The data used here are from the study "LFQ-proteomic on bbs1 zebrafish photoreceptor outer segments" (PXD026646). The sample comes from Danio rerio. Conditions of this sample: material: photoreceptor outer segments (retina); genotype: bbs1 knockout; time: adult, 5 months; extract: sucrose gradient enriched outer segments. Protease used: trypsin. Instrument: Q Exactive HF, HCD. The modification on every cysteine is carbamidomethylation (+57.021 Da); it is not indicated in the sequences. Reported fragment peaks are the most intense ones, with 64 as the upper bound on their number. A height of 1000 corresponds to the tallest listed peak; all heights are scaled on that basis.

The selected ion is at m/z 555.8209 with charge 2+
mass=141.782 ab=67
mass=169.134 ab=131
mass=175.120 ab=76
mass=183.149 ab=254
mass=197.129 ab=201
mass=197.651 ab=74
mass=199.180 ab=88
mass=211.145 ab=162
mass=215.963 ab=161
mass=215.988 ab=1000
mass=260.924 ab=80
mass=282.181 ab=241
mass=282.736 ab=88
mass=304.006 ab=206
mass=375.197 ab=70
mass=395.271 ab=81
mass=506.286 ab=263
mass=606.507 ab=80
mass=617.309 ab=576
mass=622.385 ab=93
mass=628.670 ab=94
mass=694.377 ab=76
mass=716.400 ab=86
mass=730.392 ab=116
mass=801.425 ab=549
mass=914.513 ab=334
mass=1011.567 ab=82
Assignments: 169.134 = a2, 175.120 = y1, 183.149 = internal PI-CO, 197.129 = b2, 211.145 = internal PI, 282.181 = internal PIA, 506.286 = y9++, 617.309 = y5, 730.392 = y6, 801.425 = y7, 914.513 = y8, 1011.567 = y9
Peptide candidates:
* VPIALPDMVR (confidence 99%)
Modified residues: none | Formula: C50H87N13O13S | Calculated monoisotopic mass: 1109.6267 Da | Error: +0.5 ppm | Explained intensity: 56% | Backbone bonds with an ion: 6 of 9 | From protein: Spermatogenesis-associated protein 20 isoform X1 (spata20, A0AC58GY31) | Position in protein: 715-724